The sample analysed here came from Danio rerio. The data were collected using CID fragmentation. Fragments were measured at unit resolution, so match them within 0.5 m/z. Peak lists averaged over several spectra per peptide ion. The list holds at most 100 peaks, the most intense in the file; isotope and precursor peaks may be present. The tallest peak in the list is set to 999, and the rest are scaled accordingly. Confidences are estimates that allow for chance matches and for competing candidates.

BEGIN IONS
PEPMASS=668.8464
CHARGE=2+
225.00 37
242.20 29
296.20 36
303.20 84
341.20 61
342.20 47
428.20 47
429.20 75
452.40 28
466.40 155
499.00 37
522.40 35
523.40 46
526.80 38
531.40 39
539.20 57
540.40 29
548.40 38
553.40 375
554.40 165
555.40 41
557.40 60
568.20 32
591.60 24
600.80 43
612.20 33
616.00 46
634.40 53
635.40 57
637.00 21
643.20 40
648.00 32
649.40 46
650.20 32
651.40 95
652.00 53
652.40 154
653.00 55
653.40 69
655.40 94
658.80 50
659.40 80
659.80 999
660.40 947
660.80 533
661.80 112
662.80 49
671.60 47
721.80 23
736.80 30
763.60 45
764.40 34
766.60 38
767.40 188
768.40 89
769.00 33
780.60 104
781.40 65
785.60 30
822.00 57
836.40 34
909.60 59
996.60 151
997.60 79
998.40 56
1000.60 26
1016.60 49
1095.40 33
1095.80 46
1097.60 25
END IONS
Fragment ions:
- y2 +QR, 303.20
- y3 +Y, 466.40
- y4 +S, 553.40
- y5 +V, 652.40
- y6 +Q, 780.60
- y7 +E, 909.60
- y8 +S, 996.60
- y9(2+) +V, 548.40
- b2 +QL, 242.20
- b5 +VSE, 557.40
- y5-18, 634.40
- y5-17, 635.40
- b7-18, 766.60
- b7-17, 767.40
- b9-18, 1016.60
- prec-18(2+), 659.80
- y4 13C, 554.40
- b7-17 13C, 768.40
- y6 13C, 781.40
- y8 13C, 997.60
Leading candidate: QLVSEQVSYQR
Estimated probability: 99%
PTMs: none; Cleavages seen: 8 of 10